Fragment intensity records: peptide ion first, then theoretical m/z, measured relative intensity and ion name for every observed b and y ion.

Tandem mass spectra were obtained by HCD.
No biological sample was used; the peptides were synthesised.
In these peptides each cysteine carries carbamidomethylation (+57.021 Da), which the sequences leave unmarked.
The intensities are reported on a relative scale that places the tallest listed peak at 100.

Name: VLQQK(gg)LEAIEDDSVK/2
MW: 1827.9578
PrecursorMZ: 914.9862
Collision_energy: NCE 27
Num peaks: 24
147.113 20 y1+
213.160 17 b2+
246.181 7 y2+
333.213 19 y3+
341.218 27 b3+
448.240 17 y4+
469.277 21 b4+
563.267 20 y5+
680.851 8 y11++
692.310 67 y6+
711.415 35 b5+
744.881 32 y12++
805.394 38 y7+
808.910 36 y13++
824.499 22 b6+
865.452 25 y14++
876.431 65 y8+
953.541 17 b7+
1005.474 79 y9+
1024.579 10 b8+
1118.558 100 y10+
1137.663 24 b9+
1360.695 43 y11+
1488.754 25 y12+

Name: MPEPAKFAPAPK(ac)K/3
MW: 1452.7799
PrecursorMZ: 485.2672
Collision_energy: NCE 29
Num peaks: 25
147.113 8 y1+
229.101 7 b2+
291.684 46 y5++
317.218 7 y2+
327.203 6 y6++
358.143 20 b3+
401.202 2 b7++
414.271 90 y3+
436.720 6 b8++
464.784 7 y8++
485.247 8 b9++
485.308 24 y4+
500.303 3 y9++
526.233 4 b5+
548.829 100 y10++
582.361 86 y5+
613.351 13 y11++
653.398 23 y6+
654.328 4 b6+
661.877 57 y12++
800.466 20 y7+
872.433 8 b8+
928.561 4 y8+
999.599 3 y9+
1096.651 14 y10+

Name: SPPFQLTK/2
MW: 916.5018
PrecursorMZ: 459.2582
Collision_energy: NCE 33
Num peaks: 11
147.113 22 y1+
185.092 22 b2+
248.160 9 y2+
282.145 1 b3+
361.245 9 y3+
367.216 11 y6++
415.742 27 y7++
489.303 9 y4+
636.372 17 y5+
733.424 100 y6+
830.477 2 y7+

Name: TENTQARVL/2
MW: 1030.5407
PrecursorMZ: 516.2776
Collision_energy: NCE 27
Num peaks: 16
132.102 4 y1+
231.098 59 b2+
231.170 5 y2+
344.211 2 y6++
345.140 8 b3+
387.271 11 y3+
401.196 5 b7++
446.188 6 b4+
458.309 31 y4+
465.754 2 y8++
574.247 2 b5+
586.367 32 y5+
687.415 33 y6+
801.458 100 y7+
900.453 3 b8+
930.500 4 y8+

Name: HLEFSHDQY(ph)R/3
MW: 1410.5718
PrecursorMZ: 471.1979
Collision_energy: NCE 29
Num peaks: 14
175.119 31 y1+
251.150 38 b2+
399.650 39 y5++
418.149 8 y2+
433.693 13 b7++
443.166 32 y6++
516.700 31 y7++
527.261 9 b4+
546.207 45 y3+
581.222 30 y8++
614.293 13 b5+
637.764 74 y9++
661.234 100 y4+
885.325 10 y6+

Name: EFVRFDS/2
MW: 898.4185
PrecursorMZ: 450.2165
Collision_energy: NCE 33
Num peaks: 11
106.050 51 y1+
221.077 13 y2+
277.118 7 b2+
312.161 3 y5++
368.145 4 y3+
385.695 3 y6++
524.246 94 y4+
532.288 5 b4+
623.315 100 y5+
770.383 15 y6+
794.383 7 b6+